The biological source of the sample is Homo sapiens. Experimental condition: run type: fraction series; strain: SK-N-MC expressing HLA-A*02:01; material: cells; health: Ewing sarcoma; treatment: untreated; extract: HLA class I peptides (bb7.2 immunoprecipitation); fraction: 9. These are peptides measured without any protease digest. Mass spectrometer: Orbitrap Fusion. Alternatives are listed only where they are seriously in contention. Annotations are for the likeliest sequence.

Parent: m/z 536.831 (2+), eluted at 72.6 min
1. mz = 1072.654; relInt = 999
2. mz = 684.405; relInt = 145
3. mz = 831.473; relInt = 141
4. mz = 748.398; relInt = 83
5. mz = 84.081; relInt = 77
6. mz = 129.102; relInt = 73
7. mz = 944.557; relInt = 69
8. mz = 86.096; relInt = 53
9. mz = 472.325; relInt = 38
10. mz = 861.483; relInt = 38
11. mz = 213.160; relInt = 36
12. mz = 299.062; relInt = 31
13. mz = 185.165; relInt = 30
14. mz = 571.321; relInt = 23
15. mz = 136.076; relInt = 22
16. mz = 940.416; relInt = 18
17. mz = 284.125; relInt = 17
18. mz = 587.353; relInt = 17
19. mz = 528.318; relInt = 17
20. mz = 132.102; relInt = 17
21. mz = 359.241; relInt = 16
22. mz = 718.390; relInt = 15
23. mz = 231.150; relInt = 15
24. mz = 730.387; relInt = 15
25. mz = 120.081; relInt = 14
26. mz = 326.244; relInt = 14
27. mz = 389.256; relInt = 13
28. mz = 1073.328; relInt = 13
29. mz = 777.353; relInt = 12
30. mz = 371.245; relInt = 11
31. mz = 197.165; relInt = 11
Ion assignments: 132.102 y1+; 472.325 y4+; 587.353 y5+; 684.405 y6+; 831.473 y7+; 944.557 y8+; 389.256 b3+; 371.245 b3-H2O+; 528.318 precursor-NH3++; 1072.654 precursor+; 284.125 int(PDA); 84.081 imm(K-NH3); 86.096 imm(L/I); 120.081 imm(F)
Interpretation: KLFPDAIRL (near certain, 99%)
PTMs: none
Molecular formula: C51H85N13O12
Calculated monoisotopic mass: 1071.6441 Da
Cleavages seen: 6 of 8
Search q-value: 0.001
Source protein: Bifunctional apoptosis regulator (BFAR, Q9NZS9)
Position in protein: 93-101
Precursor neutral mass: 1071.647 Da
Stretches of unproven order: A6-R8